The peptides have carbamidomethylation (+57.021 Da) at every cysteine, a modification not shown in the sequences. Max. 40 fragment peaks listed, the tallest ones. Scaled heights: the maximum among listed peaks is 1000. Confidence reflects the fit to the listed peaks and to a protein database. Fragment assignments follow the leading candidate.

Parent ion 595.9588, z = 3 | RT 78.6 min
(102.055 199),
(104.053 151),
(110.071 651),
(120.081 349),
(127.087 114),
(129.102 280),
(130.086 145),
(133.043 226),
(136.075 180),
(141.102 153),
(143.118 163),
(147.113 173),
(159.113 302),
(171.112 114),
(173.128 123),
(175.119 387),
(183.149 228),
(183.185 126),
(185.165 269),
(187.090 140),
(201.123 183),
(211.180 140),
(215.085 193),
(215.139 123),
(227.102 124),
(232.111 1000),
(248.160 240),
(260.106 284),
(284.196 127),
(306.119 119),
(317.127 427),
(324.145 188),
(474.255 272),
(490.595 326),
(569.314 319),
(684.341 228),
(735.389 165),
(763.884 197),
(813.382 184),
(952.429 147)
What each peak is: [(102.055, "imm. E"), (104.053, "imm. M"), (110.071, "imm. H"), (133.043, "a1"), (143.118, "internal GI-CO"), (171.112, "internal GI"), (173.128, "internal SI-CO"), (175.119, "y1"), (201.123, "internal SI"), (232.111, "a2"), (260.106, "b2"), (284.196, "internal GII"), (317.127, "b3"), (569.314, "y5"), (684.341, "y6"), (763.884, "y14++"), (813.382, "y7")]
Proposed sequence: CVGIIAMDLEDGSIHR
Confidence: highly likely, 90%
Other possibilities: none in contention
Calculated monoisotopic mass: 1784.8549 Da
Share of listed intensity explained: 52%
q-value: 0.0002
Neutral mass: 1784.855 Da
Residues the ladder does not order: C1-V2, I4-L9, G12-H15

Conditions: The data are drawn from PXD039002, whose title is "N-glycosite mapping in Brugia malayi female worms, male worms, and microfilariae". Sample from Brugia malayi. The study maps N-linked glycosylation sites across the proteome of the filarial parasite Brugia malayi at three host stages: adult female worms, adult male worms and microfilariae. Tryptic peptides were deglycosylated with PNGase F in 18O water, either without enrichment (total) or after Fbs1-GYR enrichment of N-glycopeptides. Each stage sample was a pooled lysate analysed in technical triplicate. Experimental condition: material: microfilariae; time: microfilariae; treatment: PNGase F deglycosylation in 18O water; extract: total tryptic peptides (no enrichment). The protein sample was treated with trypsin for digestion. Mass spectrometer Q Exactive, fragmentation HCD.